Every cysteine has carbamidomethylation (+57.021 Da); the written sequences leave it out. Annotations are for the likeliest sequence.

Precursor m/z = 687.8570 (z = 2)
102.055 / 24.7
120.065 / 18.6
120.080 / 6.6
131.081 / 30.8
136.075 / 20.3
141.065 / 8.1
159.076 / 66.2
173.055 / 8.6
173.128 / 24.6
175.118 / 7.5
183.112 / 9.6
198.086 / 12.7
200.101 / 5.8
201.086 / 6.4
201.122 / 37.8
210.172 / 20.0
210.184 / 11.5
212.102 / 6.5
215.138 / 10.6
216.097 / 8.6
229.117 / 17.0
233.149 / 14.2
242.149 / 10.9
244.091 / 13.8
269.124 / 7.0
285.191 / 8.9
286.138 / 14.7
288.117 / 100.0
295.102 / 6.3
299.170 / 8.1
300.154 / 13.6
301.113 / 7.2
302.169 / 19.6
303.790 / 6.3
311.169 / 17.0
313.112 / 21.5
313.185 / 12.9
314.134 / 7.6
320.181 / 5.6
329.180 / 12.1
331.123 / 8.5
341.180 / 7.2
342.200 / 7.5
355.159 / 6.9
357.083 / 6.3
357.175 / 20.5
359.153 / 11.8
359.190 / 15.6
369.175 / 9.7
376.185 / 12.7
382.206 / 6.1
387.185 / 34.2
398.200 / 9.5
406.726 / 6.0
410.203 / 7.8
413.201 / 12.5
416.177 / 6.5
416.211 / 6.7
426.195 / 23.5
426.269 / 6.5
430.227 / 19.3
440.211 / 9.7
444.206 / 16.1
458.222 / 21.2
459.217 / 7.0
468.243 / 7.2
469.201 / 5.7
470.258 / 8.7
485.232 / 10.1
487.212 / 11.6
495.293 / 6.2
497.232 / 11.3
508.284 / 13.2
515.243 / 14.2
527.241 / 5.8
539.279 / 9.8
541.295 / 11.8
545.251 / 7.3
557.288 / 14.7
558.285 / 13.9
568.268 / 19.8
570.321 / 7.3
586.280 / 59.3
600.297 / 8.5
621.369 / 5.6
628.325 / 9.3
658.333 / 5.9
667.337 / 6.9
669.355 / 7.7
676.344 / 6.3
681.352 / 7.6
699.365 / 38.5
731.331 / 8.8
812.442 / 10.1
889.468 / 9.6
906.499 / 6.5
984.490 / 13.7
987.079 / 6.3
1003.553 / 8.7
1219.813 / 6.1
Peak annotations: y1 +T = 120.065 | y2 +L = 233.149 | y3 +S = 320.181 | y7 = 676.344 | b2 +SA = 159.076 | b3 +E = 288.117 | b4 +V = 387.185 | b5 +A = 458.222 | b6 +G = 515.243 | b7 +A = 586.280 | b8 +I = 699.365 | b9 +I = 812.442 | b11 +DG = 984.490 | y1-H2O = 102.055 | y2-H2O = 215.138 | y3-H2O = 302.169 | y5-H2O = 430.227 | y6-H2O = 545.251 | y7-H2O = 658.333 | b2-H2O = 141.065 | b4-H2O = 369.175 | b5-H2O = 440.211 | b6-H2O = 497.232 | b7-H2O = 568.268 | b8-H2O = 681.352 | a2 = 131.081 | a4 = 359.190 | a7 = 558.285 | int(DG) = 173.055 | int(SL-CO) = 173.128 | int(SL-H2O) = 183.112 | int(GAS-H2O) = 198.086 | int(AGA) = 200.101 | int(AE) = 201.086 | int(SL) = 201.122 | int(GAS) = 216.097 | int(EV) = 229.117 | int(GAI) = 242.149 | int(DGA) = 244.091 | int(IDG) = 286.138 | int(VAGA) = 299.170 | int(AEV) = 300.154 | int(AGAI) = 313.185 | int(GASL) = 329.180 | int(DGAS) = 331.123 | int(IID) = 342.200 | int(EVAG) = 357.175
Leading candidate: SAEVAGAIIDGASLT 99%
Elemental formula: C58H99N15O23
Calculated monoisotopic mass: 1373.7038 Da
Mass error: -3.2 ppm
Intensity explained: 63%
Bonds covered: 12 of 14
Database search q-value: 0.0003
Termini: one end was not made by the enzyme

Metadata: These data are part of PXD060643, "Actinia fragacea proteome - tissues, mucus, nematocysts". Source species: Actinia fragacea. Digestion was done with trypsin. The peptide ions were fragmented by HCD; the mass spectrometer was Q Exactive HF.